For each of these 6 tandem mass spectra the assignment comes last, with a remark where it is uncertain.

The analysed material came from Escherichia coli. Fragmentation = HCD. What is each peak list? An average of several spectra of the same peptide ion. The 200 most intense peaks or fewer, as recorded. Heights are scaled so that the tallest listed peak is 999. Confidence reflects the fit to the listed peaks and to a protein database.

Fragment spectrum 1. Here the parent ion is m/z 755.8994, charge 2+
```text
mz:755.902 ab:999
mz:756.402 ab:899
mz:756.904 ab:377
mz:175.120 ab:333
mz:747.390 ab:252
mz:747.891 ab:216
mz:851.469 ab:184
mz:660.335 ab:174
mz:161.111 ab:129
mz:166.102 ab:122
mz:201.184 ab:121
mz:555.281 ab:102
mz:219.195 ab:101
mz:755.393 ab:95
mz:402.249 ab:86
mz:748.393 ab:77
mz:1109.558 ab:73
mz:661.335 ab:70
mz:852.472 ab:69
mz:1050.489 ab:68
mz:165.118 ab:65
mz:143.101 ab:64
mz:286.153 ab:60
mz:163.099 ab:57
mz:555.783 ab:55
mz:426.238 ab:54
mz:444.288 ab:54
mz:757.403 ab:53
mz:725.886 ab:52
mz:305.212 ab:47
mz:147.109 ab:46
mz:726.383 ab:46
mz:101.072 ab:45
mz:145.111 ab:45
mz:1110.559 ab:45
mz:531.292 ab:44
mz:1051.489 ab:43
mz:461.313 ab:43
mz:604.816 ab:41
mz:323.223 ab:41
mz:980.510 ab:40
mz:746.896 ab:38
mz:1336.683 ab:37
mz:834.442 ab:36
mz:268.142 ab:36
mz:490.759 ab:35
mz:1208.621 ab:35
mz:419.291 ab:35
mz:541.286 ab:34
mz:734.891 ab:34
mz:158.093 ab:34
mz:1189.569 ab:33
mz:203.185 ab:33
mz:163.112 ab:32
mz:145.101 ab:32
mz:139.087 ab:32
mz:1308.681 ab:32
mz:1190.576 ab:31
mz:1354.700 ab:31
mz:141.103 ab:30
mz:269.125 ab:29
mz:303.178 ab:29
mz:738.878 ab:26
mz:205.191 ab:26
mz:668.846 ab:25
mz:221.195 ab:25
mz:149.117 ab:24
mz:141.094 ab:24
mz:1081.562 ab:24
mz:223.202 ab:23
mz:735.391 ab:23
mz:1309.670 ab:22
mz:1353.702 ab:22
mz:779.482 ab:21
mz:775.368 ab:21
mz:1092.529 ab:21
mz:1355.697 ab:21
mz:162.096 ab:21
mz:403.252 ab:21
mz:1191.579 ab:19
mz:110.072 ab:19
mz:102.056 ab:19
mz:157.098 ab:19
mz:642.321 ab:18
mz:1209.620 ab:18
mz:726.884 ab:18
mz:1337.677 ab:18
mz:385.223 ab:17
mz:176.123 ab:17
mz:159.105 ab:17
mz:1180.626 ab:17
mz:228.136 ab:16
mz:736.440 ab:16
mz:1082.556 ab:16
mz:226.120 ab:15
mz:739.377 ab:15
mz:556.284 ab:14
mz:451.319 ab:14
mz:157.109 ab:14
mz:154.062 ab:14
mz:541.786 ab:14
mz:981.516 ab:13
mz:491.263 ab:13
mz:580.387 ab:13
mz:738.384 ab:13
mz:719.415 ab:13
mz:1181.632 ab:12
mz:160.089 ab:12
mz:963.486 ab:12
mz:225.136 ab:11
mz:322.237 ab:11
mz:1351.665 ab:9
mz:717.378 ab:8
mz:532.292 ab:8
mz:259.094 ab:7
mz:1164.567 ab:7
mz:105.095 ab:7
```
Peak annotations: 175.120 is y1, 303.178 is y2, 402.249 is y3, 531.292 is y4, 660.335 is y5, 775.368 is y6, 1050.489 is y8, 461.313 is b1, 736.440 is b3, 851.469 is b4, 426.238 is b4^2, 980.510 is b5, 490.759 is b5^2, 1109.558 is b6, 555.281 is b6^2, 1208.621 is b7, 604.816 is b7^2, 1336.683 is b8, 668.846 is b8^2, 157.109 is y1-H2O, 158.093 is y1-NH3, 286.153 is y2-NH3, 385.223 is y3-NH3, 642.321 is y5-H2O, 719.415 is b3-NH3, 834.442 is b4-NH3, 963.486 is b5-NH3, 1092.529 is b6-NH3, 580.387 is a2, 1081.562 is a6, 1180.626 is a7, 1308.681 is a8, 746.896 is precursor-H2O^2, 747.390 is precursor-NH3^2, 755.902 is precursor^2, 228.136 is int(VQ), 259.094 is int(EE), 101.072 is imm(Q), 102.056 is imm(E), 305.212 is cleaved tag, 176.123 is y1 M+1, 403.252 is y3 M+1, 491.263 is b5^2 M+1, 532.292 is y4 M+1, 555.783 is b6^2 M+1, 556.284 is b6^2 M+2, 661.335 is y5 M+1, 747.891 is precursor-NH3^2 M+1, 748.393 is precursor-NH3^2 M+2, 756.402 is precursor^2 M+1, 756.904 is precursor^2 M+2, 757.403 is precursor^2 M+3, 852.472 is b4 M+1, 981.516 is b5 M+1, 1051.489 is y8 M+1, 1082.556 is a6 M+1, 1110.559 is b6 M+1, 1181.632 is a7 M+1, 1209.620 is b7 M+1, 1309.670 is a8 M+1, 1337.677 is b8 M+1
Sequences that fit:
1. (itraq8)-RFQDEEVQR, 0.99
Elemental formula: C57[13C]7H103N20[15N]O21
Theoretical neutral mass: 1509.7843 Da
Taxon: Escherichia coli

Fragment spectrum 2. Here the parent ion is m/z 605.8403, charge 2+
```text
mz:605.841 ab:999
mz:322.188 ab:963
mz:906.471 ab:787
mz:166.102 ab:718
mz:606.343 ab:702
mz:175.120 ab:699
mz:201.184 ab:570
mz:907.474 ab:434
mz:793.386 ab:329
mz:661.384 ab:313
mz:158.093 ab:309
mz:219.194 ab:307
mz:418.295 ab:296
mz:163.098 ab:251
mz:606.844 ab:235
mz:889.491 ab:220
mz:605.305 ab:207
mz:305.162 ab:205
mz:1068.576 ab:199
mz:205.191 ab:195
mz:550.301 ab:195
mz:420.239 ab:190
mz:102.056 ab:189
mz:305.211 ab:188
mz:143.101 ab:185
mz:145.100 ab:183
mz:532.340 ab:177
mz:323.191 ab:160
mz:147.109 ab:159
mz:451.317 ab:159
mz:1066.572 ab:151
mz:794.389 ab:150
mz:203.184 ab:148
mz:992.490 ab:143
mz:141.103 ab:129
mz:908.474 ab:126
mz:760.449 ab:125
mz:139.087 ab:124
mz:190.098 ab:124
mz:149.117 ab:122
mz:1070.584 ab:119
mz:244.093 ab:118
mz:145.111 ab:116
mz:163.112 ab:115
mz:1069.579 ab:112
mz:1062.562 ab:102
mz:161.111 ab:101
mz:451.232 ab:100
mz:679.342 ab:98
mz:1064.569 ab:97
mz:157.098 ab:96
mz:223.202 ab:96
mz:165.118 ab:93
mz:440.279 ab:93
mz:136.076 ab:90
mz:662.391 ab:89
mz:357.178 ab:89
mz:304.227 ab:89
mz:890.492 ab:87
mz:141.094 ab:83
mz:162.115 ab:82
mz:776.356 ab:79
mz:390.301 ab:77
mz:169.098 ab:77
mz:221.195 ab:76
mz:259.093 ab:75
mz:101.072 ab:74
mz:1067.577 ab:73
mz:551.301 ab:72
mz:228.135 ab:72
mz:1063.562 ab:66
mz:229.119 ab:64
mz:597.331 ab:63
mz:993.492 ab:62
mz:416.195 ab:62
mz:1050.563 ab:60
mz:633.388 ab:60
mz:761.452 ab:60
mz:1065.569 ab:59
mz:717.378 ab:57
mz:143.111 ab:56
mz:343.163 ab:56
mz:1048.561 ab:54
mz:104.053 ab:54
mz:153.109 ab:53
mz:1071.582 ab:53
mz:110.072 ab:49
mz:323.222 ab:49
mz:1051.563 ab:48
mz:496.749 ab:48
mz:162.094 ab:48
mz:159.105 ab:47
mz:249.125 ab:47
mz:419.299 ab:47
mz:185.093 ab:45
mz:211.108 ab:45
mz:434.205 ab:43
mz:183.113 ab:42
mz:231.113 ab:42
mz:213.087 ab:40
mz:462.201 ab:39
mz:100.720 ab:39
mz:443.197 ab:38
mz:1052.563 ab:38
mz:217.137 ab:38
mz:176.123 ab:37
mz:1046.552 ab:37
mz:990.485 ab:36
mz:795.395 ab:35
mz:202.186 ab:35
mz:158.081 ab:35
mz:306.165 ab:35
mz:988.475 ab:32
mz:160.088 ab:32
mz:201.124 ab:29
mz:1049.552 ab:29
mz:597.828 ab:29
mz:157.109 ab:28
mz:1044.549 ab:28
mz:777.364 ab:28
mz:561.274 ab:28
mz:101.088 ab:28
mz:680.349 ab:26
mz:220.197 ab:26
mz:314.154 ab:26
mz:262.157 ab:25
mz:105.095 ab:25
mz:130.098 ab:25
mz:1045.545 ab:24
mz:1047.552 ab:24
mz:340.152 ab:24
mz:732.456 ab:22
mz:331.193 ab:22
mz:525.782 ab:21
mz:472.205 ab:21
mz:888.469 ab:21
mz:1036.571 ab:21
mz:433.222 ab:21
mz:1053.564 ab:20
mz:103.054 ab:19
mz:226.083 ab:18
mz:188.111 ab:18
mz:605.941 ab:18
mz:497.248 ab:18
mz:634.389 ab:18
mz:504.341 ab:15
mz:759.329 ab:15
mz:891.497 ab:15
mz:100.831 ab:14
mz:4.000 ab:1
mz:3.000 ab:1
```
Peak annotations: 175.120 is y1, 322.188 is y2, 451.232 is y3, 550.301 is y4, 679.342 is y5, 793.386 is y6, 418.295 is b1, 532.340 is b2, 661.384 is b3, 760.449 is b4, 889.491 is b5, 1036.571 is b6, 157.109 is y1-H2O, 158.093 is y1-NH3, 305.162 is y2-NH3, 433.222 is y3-H2O, 434.205 is y3-NH3, 776.356 is y6-NH3, 390.301 is a1, 504.341 is a2, 633.388 is a3, 732.456 is a4, 597.331 is precursor-NH3^2, 605.841 is precursor^2, 343.163 is int(NEV), 472.205 is int(NEVE), 102.056 is imm(E), 305.211 is cleaved tag, 176.123 is y1 M+1, 306.165 is y2-NH3 M+1, 323.191 is y2 M+1, 419.299 is b1 M+1, 551.301 is y4 M+1, 597.828 is precursor-NH3^2 M+1, 606.343 is precursor^2 M+1, 606.844 is precursor^2 M+2, 634.389 is a3 M+1, 662.391 is b3 M+1, 680.349 is y5 M+1, 761.452 is b4 M+1, 777.364 is y6-NH3 M+1, 794.389 is y6 M+1, 795.395 is y6 M+2, 890.492 is b5 M+1, 891.497 is b5 M+2
Sequences that fit:
1. (itraq8)-LNEVEFR, 0.99
Elemental formula: C47[13C]7H87N14[15N]O16
Theoretical neutral mass: 1209.6660 Da
Taxon: Escherichia coli

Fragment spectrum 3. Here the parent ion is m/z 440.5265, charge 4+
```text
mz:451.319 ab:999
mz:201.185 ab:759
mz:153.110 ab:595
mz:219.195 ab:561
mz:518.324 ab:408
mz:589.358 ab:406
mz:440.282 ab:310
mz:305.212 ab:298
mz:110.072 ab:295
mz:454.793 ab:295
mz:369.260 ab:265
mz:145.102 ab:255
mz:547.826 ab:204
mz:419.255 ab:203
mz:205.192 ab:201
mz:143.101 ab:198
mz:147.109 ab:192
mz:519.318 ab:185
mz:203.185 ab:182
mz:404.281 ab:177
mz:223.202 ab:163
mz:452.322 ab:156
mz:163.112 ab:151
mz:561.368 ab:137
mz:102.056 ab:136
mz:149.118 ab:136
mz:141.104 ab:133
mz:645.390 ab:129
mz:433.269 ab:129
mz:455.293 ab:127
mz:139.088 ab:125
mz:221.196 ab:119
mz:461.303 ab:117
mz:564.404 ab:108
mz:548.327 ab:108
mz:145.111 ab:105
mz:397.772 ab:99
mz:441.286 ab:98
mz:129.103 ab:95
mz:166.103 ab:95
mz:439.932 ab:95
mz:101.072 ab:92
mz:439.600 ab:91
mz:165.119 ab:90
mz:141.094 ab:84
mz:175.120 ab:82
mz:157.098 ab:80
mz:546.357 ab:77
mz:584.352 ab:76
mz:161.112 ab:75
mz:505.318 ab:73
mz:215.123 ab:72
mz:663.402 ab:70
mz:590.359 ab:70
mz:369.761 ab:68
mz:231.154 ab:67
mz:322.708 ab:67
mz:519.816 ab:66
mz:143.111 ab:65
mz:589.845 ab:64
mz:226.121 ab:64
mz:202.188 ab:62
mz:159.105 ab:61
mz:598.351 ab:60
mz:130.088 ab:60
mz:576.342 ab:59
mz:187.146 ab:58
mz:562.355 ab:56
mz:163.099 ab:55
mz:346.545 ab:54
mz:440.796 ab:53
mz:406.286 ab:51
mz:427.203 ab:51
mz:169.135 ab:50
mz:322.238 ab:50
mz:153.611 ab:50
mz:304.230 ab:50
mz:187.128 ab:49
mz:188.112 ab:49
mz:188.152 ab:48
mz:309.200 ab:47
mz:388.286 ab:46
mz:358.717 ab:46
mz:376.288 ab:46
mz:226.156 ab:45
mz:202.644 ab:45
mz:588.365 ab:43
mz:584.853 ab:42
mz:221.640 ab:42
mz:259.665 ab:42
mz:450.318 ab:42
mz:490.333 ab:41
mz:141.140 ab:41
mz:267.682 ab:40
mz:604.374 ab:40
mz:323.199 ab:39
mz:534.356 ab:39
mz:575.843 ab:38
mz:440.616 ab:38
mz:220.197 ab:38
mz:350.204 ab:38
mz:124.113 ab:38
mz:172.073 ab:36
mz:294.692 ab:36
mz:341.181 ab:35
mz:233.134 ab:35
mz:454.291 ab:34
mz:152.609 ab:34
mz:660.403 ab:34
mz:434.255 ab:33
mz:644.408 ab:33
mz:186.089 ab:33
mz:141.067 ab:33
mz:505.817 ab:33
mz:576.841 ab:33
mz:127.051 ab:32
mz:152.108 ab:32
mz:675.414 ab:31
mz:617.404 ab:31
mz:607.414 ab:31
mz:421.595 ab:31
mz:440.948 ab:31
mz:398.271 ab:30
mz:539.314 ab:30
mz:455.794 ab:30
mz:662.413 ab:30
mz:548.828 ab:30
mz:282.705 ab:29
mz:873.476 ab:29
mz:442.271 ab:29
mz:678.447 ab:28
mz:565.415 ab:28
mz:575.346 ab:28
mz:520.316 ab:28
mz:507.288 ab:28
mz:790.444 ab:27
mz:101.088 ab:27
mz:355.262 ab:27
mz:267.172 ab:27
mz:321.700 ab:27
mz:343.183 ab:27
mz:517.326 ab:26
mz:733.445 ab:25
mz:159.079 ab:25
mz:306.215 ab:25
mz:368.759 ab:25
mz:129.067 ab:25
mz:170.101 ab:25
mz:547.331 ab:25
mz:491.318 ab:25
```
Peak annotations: 451.319 is y1, 564.404 is y2, 282.705 is y2^2, 369.260 is b1^2, 397.772 is b2^2, 454.793 is b3^2, 519.318 is b4^2, 547.826 is b5^2, 598.351 is b6^2, 539.314 is b5-NH3^2, 102.056 is imm(E), 305.212 is cleaved tag, 306.215 is cleaved tag M+1, 369.761 is b1^2 M+1, 398.271 is b2^2 M+1, 452.322 is y1 M+1, 455.293 is b3^2 M+1, 455.794 is b3^2 M+2, 519.816 is b4^2 M+1, 520.316 is b4^2 M+2, 548.327 is b5^2 M+1, 548.828 is b5^2 M+2, 565.415 is y2 M+1
Sequences that fit:
1. (itraq8)-K(itraq8)GNEGTIK(itraq8), 0.99
Elemental formula: C56[13C]21H135N20[15N]3O22
Theoretical neutral mass: 1758.0768 Da
Taxon: Escherichia coli

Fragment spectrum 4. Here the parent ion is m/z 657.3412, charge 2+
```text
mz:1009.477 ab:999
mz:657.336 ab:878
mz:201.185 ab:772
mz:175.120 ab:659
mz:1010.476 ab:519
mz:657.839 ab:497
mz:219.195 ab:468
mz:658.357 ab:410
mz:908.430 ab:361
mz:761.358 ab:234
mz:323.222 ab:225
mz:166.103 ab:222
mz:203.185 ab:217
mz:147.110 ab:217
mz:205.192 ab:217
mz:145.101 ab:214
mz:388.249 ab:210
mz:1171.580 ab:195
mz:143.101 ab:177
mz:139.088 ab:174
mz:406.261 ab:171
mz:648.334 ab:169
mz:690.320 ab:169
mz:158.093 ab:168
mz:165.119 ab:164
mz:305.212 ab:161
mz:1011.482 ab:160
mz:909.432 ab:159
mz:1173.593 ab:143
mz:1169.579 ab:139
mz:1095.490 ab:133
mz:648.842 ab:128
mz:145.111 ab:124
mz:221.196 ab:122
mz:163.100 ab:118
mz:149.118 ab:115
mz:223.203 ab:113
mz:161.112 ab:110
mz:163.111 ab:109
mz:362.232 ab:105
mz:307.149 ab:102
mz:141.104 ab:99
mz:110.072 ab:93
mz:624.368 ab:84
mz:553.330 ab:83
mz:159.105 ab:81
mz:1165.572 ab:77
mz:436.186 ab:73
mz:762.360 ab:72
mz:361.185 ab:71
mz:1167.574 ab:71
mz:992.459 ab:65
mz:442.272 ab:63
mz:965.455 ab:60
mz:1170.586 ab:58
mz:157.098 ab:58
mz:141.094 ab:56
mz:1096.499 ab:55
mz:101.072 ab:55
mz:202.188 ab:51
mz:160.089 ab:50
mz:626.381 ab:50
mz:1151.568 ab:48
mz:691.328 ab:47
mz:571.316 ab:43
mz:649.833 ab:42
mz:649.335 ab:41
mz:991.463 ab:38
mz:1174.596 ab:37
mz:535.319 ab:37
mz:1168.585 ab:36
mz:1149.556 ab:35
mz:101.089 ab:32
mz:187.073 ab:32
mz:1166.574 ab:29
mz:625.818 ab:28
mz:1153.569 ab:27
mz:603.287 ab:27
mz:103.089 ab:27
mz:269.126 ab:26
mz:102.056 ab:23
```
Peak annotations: 175.120 is y1, 361.185 is y3, 603.287 is y5, 690.320 is y6, 761.358 is y7, 908.430 is y8, 406.261 is b1, 553.330 is b2, 624.368 is b3, 158.093 is y1-NH3, 535.319 is b2-H2O, 648.334 is precursor-H2O^2, 657.336 is precursor^2, 101.072 is imm(Q), 102.056 is imm(E), 305.212 is cleaved tag, 648.842 is precursor-H2O^2 M+1, 649.335 is precursor-H2O^2 M+2, 649.833 is precursor-H2O^2 M+3, 657.839 is precursor^2 M+1, 691.328 is y6 M+1, 762.360 is y7 M+1, 909.432 is y8 M+1
Sequences that fit:
1. (itraq8)-TFASNQGER, 0.99
Elemental formula: C48[13C]7H88N17[15N]O19
Theoretical neutral mass: 1312.6678 Da
Taxon: Escherichia coli

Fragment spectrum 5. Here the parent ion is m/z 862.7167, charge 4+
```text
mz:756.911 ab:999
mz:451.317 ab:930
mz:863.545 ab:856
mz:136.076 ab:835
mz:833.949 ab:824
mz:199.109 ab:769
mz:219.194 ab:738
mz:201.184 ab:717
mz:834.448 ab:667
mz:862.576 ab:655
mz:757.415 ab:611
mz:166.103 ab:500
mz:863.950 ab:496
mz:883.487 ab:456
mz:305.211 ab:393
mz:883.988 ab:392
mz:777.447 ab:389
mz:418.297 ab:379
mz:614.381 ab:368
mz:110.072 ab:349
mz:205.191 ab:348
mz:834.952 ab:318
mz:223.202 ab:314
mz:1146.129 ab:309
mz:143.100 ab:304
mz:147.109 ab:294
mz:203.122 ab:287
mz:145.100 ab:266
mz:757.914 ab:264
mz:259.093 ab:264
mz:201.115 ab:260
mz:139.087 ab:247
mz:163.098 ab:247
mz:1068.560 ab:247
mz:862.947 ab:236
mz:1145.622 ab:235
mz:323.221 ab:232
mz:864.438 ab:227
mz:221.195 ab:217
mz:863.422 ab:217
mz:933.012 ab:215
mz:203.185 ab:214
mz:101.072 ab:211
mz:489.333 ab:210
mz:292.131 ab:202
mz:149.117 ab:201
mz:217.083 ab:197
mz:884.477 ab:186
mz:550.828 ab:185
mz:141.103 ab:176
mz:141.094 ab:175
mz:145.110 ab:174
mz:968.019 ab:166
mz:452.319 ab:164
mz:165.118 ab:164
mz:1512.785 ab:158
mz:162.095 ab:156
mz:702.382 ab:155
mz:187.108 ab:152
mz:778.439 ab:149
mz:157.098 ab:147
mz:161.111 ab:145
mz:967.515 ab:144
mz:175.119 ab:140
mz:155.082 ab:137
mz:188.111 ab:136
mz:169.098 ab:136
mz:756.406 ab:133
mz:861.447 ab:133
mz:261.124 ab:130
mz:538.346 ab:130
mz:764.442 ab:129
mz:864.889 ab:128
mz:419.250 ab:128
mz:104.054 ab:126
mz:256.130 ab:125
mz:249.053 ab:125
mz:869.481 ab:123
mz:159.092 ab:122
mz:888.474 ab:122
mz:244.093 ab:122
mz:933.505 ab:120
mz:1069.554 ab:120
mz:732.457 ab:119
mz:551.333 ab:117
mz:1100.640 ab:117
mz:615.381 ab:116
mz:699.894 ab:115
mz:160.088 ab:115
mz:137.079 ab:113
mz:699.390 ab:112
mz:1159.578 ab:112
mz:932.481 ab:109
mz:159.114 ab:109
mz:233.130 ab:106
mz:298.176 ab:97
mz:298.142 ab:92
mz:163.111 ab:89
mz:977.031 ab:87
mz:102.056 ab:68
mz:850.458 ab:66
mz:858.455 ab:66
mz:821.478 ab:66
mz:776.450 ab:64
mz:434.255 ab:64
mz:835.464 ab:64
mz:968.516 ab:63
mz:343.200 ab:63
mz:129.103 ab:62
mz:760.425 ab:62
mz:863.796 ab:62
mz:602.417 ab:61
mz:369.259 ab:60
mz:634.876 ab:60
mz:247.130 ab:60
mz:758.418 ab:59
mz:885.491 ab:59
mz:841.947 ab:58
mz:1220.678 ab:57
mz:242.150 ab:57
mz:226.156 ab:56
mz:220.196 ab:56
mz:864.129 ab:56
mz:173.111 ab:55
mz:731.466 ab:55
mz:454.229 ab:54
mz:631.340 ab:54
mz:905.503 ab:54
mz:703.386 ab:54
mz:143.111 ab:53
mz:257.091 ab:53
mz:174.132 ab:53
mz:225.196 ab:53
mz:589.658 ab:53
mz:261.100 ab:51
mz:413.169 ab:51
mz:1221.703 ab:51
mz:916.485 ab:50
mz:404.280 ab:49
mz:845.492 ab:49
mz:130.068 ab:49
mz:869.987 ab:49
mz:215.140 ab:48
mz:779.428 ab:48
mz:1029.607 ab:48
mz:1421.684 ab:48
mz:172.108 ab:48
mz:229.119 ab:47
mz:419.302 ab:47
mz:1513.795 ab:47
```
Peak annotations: 451.317 is y1, 226.156 is y1^2, 614.381 is y2, 777.447 is y3, 905.503 is y4, 1068.560 is y5, 841.947 is y11^2, 369.259 is b1^2, 1029.607 is b3, 1100.640 is b4, 550.828 is b4^2, 634.876 is b6^2, 699.390 is b7^2, 1512.785 is b8, 756.911 is b8^2, 833.949 is b10^2, 883.487 is b11^2, 933.012 is b12^2, 760.425 is y3-NH3, 888.474 is y4-NH3, 967.515 is b13-H2O^2, 858.455 is precursor-NH3^4, 298.142 is int(PAE), 343.200 is int(GVVS), 413.169 is int(PAED), 101.072 is imm(Q), 102.056 is imm(E), 136.076 is imm(Y), 305.211 is cleaved tag, 137.079 is imm(Y) M+1, 452.319 is y1 M+1, 551.333 is b4^2 M+1, 615.381 is y2 M+1, 699.894 is b7^2 M+1, 757.415 is b8^2 M+1, 757.914 is b8^2 M+2, 758.418 is b8^2 M+3, 778.439 is y3 M+1, 834.448 is b10^2 M+1, 834.952 is b10^2 M+2, 835.464 is b10^2 M+3, 883.988 is b11^2 M+1, 884.477 is b11^2 M+2, 933.505 is b12^2 M+1, 968.019 is b13-H2O^2 M+1, 968.516 is b13-H2O^2 M+2, 1069.554 is y5 M+1, 1513.795 is b8 M+1
Sequences that fit:
1. (itraq8)-K(itraq8)EYAPAEDPGVVSVSEIYQYYK(itraq8), 0.99
Elemental formula: C138[13C]21H243N34[15N]3O47
Theoretical neutral mass: 3446.8378 Da
Taxon: Escherichia coli

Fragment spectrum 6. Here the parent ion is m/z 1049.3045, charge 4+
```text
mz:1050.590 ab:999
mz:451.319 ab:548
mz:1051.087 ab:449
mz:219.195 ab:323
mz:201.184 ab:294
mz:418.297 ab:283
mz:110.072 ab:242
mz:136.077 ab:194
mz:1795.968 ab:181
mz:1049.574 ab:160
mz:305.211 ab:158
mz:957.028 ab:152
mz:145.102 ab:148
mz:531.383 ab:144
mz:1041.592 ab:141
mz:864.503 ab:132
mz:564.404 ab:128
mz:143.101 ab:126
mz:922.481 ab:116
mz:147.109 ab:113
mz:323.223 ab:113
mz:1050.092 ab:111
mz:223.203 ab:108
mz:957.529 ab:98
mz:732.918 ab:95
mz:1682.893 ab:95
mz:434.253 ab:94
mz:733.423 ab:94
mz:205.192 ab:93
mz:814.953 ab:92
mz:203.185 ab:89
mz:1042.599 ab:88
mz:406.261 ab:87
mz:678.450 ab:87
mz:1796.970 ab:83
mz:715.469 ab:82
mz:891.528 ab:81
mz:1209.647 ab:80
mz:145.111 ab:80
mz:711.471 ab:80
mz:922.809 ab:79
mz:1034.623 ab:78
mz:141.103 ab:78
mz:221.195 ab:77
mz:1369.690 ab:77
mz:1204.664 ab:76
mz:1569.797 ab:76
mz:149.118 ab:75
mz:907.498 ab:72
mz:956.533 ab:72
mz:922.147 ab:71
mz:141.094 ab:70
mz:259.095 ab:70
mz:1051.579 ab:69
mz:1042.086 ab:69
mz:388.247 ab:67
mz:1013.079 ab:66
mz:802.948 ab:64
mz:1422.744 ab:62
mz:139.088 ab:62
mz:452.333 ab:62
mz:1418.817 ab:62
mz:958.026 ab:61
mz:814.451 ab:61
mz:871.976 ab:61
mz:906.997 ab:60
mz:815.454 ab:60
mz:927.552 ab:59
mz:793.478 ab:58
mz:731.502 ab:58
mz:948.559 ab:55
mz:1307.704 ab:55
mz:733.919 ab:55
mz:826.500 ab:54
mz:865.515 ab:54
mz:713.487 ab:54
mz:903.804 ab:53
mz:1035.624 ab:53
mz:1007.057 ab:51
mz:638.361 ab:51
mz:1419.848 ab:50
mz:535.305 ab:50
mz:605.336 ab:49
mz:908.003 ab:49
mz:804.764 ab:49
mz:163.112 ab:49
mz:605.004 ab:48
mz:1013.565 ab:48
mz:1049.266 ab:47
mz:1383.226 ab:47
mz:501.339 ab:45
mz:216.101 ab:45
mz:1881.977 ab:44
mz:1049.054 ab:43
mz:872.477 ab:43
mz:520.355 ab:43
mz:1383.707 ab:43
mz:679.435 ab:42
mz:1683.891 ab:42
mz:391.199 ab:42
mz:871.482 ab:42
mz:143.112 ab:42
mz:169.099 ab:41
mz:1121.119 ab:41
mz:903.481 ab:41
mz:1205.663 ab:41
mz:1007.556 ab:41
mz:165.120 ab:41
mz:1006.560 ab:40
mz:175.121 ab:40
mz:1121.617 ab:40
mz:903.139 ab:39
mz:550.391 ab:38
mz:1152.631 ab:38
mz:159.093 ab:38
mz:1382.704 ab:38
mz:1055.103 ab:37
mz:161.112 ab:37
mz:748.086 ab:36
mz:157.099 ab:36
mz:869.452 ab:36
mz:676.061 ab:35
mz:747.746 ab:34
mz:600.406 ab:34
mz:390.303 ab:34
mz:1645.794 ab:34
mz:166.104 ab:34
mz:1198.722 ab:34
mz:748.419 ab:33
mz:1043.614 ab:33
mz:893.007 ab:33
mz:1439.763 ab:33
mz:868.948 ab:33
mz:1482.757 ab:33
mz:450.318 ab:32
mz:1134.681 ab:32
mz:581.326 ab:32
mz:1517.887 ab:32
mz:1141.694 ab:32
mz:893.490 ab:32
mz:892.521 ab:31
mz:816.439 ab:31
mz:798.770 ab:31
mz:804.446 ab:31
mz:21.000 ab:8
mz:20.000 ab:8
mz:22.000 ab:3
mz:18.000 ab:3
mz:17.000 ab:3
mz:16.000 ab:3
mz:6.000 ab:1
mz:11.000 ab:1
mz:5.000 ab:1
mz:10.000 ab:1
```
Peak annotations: 451.319 is y1, 564.404 is y2, 678.450 is y3, 793.478 is y4, 1152.631 is y7, 1209.647 is y8, 1369.690 is y9, 1482.757 is y10, 1569.797 is y11, 1682.893 is y12, 1795.968 is y13, 814.451 is b12-H2O^2, 814.953 is b12-NH3^2, 305.211 is cleaved tag, 815.454 is b12-NH3^2 M+1, 1683.891 is y12 M+1, 1796.970 is y13 M+1
Sequences that fit:
1. (itraq8)-N(deam)GLNIDTREITLEPADNARLLSLC(cam)GPFDDNIK(itraq8), 0.65
2. (itraq8)-NGLNIDTREITLEPADN(deam)ARLLSLC(cam)GPFDDNIK(itraq8), 0.15
3. (itraq8)-NGLN(deam)IDTREITLEPADNARLLSLC(cam)GPFDDNIK(itraq8), 0.10
The fragments leave the site open.